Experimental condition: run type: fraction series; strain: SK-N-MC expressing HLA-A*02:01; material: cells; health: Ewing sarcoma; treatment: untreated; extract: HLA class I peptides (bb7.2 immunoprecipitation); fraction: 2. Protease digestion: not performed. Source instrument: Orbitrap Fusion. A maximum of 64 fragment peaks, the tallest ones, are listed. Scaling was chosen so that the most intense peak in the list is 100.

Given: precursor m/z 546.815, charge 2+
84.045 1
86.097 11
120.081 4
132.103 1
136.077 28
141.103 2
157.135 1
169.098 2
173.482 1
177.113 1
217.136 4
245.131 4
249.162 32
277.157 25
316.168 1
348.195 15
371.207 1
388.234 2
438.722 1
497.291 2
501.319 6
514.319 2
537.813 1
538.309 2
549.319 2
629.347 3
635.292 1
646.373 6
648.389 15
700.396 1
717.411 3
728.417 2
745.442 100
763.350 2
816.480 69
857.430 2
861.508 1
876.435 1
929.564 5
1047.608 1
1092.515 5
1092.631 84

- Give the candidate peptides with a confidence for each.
  YLAPFLRNV
Conf.: confident
Alternative assignments: nothing close

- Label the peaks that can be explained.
  immonium L/I at 86.097; immonium F at 120.081; immonium Y at 136.077; int AP-CO at 141.103; int AP at 169.098; int PF-CO at 217.136; int PF at 245.131; a2 at 249.162; b2 at 277.157; int APF at 316.168; b3 at 348.195; y3-NH3 at 371.207; y3 at 388.234; y4 at 501.319; int PFLR at 514.319; precursor-H2O^2 at 537.813; precursor-NH3^2 at 538.309; y5 at 648.389; y6-NH3 at 728.417; y6 at 745.442; y7 at 816.480; b7 at 861.508; y8 at 929.564; precursor at 1092.631